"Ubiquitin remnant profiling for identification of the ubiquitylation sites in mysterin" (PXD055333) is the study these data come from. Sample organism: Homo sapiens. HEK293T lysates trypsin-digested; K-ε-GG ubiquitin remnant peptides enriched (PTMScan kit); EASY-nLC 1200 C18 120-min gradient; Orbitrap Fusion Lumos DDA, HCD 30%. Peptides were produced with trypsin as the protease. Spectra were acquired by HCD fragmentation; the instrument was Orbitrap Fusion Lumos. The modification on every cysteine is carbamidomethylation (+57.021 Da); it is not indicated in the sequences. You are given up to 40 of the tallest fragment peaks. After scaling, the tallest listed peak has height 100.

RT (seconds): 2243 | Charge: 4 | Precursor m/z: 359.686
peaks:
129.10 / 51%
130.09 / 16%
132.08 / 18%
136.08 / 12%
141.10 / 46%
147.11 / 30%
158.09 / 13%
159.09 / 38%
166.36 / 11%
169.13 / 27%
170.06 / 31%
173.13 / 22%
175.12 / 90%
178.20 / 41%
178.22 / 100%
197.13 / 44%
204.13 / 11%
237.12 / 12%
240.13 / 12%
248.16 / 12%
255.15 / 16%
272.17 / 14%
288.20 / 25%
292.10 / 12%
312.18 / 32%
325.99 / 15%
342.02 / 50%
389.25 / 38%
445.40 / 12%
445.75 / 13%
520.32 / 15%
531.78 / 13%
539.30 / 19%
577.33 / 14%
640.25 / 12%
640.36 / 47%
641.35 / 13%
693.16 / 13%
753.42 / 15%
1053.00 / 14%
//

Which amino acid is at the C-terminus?
Arginine, symbol R.

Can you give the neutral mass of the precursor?
Result 1434.715 Da; calc: (m/z − 1.00728) × 4.

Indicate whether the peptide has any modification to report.
Yes, the peptide carries a diglycine remnant of ubiquitin on K1.

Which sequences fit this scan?
K(+114.04)MGDHLTNLHR - confident, 99%

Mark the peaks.
175.12 (y1) | 312.18 (y2) | 539.30 (y4) | 640.36 (y5) | 445.75 (y7++) | 531.78 (y9++) | 158.09 (y1-NH3)

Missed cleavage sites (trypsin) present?
The peptide contains none.

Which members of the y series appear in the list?
y1, y2, y4, y5, y7 and y9.

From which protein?
Ferritin light chain (FTL, P02792), residues 144 to 154.

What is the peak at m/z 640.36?
The peak at m/z 640.36 is y5: the last 5 residues (TNLHR), charge 1+.